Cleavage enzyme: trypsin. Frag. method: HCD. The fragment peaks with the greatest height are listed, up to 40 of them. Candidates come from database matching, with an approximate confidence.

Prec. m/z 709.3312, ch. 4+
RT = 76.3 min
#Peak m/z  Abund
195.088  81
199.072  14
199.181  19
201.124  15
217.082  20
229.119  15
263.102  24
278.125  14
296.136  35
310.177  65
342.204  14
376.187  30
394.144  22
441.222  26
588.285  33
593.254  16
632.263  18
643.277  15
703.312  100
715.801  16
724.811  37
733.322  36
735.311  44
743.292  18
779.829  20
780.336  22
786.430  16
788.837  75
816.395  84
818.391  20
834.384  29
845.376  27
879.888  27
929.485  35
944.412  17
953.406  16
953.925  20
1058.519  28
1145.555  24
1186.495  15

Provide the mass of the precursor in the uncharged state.
With 1.00728 as the proton mass, (m/z − 1.00728) × 4 = 2833.296 Da.

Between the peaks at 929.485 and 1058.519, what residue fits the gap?
That is a gap of 129.034, so it matches glutamate (E) (residue mass 129.043).

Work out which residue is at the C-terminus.
K = lysine.

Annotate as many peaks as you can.
y2 (310.177) | y3 (441.222) | y4 (588.285) | y5 (703.312) | y6 (816.395) | y7 (929.485) | y8 (1058.519) | y9 (1145.555) | b2 (195.088) | b3 (296.136) | b6 (735.311) | b7 (834.384) | b11²⁺ (643.277) | b12²⁺ (724.811) | b13²⁺ (788.837) | b14²⁺ (845.376) | b16²⁺ (953.406) | b3-H2O (278.125) | b12-H2O²⁺ (715.801) | b13-H2O²⁺ (779.829) | b13-NH3²⁺ (780.336) | b15-H2O²⁺ (879.888) | b16-H2O²⁺ (944.412) | int SE-H2O (199.072) | int LS (201.124) | int SE (217.082) | int ID (229.119) | int DF (263.102) | int LID (342.204) | int EFV (376.187) | int DFM (394.144)

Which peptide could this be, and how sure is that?
GHTYEFVGPHC(+57.02)YQLSELIDFMYK
Conf.: firm

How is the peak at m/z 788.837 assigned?
The m/z 788.837 peak is b13²⁺, meaning the first 13 residues (GHTYEFVGPHCYQ), charge 2+.